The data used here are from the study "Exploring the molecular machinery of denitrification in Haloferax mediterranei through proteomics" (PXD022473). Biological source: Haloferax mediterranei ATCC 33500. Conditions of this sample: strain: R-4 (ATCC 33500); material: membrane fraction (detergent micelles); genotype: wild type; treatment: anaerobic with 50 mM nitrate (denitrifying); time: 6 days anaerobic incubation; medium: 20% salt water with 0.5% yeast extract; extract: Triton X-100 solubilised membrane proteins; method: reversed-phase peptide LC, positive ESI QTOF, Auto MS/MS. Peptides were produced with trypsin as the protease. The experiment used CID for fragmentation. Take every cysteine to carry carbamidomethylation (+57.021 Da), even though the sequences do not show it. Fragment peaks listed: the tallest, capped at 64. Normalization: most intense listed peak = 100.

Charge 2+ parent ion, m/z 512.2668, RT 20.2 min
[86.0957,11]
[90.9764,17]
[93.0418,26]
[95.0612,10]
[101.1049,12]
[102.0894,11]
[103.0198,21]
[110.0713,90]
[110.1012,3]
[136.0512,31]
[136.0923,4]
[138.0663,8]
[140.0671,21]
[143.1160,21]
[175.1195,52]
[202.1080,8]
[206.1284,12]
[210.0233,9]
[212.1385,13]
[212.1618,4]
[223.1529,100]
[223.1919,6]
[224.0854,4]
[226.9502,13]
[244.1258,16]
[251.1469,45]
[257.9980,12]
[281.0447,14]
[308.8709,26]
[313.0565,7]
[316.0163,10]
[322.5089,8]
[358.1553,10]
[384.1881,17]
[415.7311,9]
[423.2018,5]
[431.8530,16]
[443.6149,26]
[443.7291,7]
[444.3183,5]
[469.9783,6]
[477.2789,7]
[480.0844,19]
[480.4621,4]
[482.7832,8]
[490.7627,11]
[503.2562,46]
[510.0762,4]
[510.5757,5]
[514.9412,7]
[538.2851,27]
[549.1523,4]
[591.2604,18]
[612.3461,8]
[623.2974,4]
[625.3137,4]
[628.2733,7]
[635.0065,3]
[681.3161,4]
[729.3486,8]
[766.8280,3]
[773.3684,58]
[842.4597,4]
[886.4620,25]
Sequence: HLGDVTPER
Reliability: high, 95%
Modifications: none
Monoisotopic mass: 1022.5145 Da
Mass error: +4.4 ppm
Share of listed intensity explained: 44%
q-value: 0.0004
Neutral mass: 1022.519 Da
Explained peaks: immonium L/I 86.0957, immonium H 110.0713, y_1 175.1195, a_2 223.1529, b_2 251.1469, y_3-NH3 384.1881, b_4 423.2018, y_8^2 443.7291, precursor-H2O^2 503.2562, y_7 773.3684, y_8 886.4620